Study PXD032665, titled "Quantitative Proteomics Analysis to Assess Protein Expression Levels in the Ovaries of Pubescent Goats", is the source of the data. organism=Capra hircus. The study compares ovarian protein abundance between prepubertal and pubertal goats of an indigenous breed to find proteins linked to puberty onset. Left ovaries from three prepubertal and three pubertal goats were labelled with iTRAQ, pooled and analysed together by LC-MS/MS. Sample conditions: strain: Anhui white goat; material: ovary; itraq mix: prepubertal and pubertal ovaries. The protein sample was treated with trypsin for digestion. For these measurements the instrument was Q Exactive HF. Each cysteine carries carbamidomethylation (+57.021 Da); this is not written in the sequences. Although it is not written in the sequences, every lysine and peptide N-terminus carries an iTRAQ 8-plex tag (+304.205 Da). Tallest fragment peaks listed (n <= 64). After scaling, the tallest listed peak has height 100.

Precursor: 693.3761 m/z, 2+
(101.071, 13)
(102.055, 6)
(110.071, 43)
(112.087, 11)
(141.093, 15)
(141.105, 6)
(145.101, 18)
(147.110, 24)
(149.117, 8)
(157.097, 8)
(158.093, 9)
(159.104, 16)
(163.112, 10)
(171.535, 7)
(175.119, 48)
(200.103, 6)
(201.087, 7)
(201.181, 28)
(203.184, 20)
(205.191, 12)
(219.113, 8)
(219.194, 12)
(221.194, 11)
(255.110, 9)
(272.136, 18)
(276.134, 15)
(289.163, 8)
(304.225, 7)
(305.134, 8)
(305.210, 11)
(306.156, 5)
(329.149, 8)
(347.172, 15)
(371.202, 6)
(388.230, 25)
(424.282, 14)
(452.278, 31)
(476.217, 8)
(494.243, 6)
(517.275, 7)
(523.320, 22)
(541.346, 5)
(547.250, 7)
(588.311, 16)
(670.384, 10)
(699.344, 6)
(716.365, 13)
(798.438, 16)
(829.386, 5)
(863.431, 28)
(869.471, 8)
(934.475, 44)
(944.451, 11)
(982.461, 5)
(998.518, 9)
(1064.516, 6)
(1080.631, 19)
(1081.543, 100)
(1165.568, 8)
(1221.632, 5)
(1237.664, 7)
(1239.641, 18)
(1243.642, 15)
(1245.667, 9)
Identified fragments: 175.12 (y1 +R) | 289.16 (y2 +N) | 388.23 (y3 +V) | 517.28 (y4 +E) | 588.31 (y5 +A) | 716.37 (y6 +Q) | 863.43 (y7 +F) | 934.48 (y8 +A) | 452.28 (b1 +F) | 523.32 (b2 +A) | 670.38 (b3 +F) | 798.44 (b4 +Q) | 869.47 (b5 +A) | 998.52 (b6 +E) | 158.09 (y1-NH3) | 272.14 (y2-NH3) | 371.20 (y3-NH3) | 699.34 (y6-NH3) | 424.28 (a1) | 347.17 (internal AFQ) | 476.22 (internal FQAE) | 101.07 (imm. Q) | 102.06 (imm. E) | 112.09 (imm. R-NH3) | 305.21 (whole tag)
Best hit: FAFQAEVNR 99%
Elemental formula: C56[13C]7H96N17[15N]O17; Monoisotopic mass: 1384.7406 Da; Cleavages seen: 8 of 8; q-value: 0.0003; Taxon: Capra hircus; Precursor neutral mass: 1384.738 Da; Residues whose order the peaks leave open: none